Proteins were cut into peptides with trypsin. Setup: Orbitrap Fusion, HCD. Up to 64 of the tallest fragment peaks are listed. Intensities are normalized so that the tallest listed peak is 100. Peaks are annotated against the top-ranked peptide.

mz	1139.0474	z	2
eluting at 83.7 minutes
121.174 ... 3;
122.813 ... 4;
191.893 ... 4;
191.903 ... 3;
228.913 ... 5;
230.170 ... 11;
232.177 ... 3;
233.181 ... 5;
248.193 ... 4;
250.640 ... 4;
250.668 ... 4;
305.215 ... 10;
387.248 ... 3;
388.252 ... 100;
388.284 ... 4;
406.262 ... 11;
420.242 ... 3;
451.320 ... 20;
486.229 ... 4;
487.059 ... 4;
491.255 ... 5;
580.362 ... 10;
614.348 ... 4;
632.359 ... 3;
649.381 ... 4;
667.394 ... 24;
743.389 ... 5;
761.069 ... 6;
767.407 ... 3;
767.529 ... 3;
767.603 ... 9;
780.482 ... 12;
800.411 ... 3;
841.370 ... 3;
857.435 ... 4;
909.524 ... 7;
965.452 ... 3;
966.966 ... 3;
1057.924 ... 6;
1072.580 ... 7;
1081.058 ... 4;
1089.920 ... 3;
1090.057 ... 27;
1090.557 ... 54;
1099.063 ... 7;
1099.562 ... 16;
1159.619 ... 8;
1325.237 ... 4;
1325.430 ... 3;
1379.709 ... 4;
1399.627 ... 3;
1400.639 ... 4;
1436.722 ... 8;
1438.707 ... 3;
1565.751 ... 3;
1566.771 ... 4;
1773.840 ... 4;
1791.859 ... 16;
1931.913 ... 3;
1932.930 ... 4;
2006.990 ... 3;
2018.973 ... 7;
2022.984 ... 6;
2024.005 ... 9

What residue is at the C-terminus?
K = lysine.

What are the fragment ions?
451.320  y1 +K[TMTpro]
580.362  y2 +E
667.394  y3 +S
780.482  y4 +I
909.524  y5 +E
1072.580  y6 +Y
1159.619  y7 +S
1379.709  y9 +GY
1436.722  y10 +G
1565.751  y11 +E
1791.859  y13 +PE
486.229  b1 +[TMTpro]-T[Phospho]
841.370  b4 +PEE
649.381  y3-H2O
1773.840  y13-H2O
614.348  b3-H3PO4
743.389  b4-H3PO4
800.411  b5-H3PO4
857.435  b6-H3PO4
1399.627  b10-H3PO4
1090.057  prec-H3PO4++
305.215  cleaved tag
1090.557  prec-H3PO4++ M+1
1400.639  b10-H3PO4 M+1

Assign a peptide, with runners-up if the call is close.
  [TMTpro]-T[Phospho]PEEGGYSYEISEK[TMTpro] | confident

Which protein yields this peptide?
Microtubule-associated protein 1B (Map1b, P14873), residues 1945 to 1958.

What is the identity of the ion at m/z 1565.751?
The peak at m/z 1565.751 is assigned to y11, which represents the last 11 residues (EGGYSYEISEK), charge 1+.

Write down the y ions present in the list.
y1, y2, y3, y4, y5, y6, y7, y9, y10, y11 and y13.

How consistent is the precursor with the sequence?
Compared with the calculated m/z (1139.0446), the error amounts to +2.4 ppm.